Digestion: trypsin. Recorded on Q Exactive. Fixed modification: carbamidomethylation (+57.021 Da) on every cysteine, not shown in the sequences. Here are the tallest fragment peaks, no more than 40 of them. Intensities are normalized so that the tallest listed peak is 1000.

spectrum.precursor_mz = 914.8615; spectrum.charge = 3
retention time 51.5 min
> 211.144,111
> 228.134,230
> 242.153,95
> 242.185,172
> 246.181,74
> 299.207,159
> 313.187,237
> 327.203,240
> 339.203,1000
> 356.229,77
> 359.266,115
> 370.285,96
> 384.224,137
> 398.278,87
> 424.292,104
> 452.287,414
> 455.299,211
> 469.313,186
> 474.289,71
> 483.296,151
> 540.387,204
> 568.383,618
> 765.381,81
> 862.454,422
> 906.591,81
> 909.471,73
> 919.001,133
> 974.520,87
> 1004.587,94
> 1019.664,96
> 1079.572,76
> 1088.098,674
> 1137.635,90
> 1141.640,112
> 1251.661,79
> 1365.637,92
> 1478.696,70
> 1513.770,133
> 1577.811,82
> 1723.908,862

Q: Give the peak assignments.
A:
| m/z | ion |
|---|---|
| 246.181 | y2 |
| 359.266 | y3 |
| 474.289 | y4 |
| 1004.587 | y9 |
| 1141.640 | y10 |
| 1513.770 | y14 |
| 1723.908 | y16 |
| 862.454 | y16^2+ |
| 919.001 | y17^2+ |
| 1088.098 | y20^2+ |
| 1137.635 | y21^2+ |
| 242.185 | b2 |
| 299.207 | b3 |
| 398.278 | b4 |
| 469.313 | b5 |
| 568.383 | b6 |
| 906.591 | b9 |
| 1019.664 | b10 |
| 356.229 | y7-18^2+ |
| 974.520 | y18-17^2+ |
| 1079.572 | y20-17^2+ |
| 452.287 | b5-17 |
| 370.285 | a4 |
| 540.387 | a6 |
| 211.144 | int PI |
| 228.134 | int GVA |
| 242.153 | int IQ |
| 327.203 | int GVAV |
| 339.203 | int PIQ |
| 384.224 | int QGVV |

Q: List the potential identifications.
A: LKGVAVPIQIPIGAEDHFQGVVDLVK, probability 0.99